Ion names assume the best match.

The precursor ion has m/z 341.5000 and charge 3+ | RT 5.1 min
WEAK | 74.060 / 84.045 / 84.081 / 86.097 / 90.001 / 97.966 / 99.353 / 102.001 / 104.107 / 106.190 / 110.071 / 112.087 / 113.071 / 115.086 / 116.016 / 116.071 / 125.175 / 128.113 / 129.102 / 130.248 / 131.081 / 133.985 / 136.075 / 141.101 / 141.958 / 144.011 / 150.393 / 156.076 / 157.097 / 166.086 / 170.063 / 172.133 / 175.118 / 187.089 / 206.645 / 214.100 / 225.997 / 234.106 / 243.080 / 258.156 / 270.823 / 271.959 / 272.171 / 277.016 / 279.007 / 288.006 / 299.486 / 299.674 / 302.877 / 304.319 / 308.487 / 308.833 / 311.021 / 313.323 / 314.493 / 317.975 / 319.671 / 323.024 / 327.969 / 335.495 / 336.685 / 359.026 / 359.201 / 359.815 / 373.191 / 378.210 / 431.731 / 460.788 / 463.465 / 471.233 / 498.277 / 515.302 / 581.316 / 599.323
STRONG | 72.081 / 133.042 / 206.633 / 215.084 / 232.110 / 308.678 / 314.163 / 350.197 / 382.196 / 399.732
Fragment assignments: y1+ at 175.118; y2+ at 272.171; y4+ at 515.302; y4++ at 258.156; y5++ at 308.678; y6++ at 382.196; y7++ at 431.731; y4-NH3+ at 498.277; y5-NH3+ at 599.323; y5-H2O++ at 299.674; y6-CH4SO++ at 350.197; y6-H2O++ at 373.191; y7-CH4SO++ at 399.732; a1+ at 133.042; a2+ at 232.110; precursor-H2O+++ at 335.495; Imm-V at 72.081; Imm-T at 74.060; Imm-R-NH3 at 112.087
Assignment: C[Carbamidomethyl]VM[Oxidation]TSRPR
How sure: confident
Competing matches: none
Chemical formula: C39H71N15O13S2; Monoisotopic mass: 1021.4797 Da; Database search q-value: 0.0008; Protein: Small ribosomal subunit protein uS14m (Mrps14, Q9CR88); Location: 91-98; Organism: Mus musculus; Residues whose order the peaks leave open: S5-R6

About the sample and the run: The sample was taken from Mus musculus. Protein cleavage by trypsin. These are HCD spectra acquired on Q Exactive.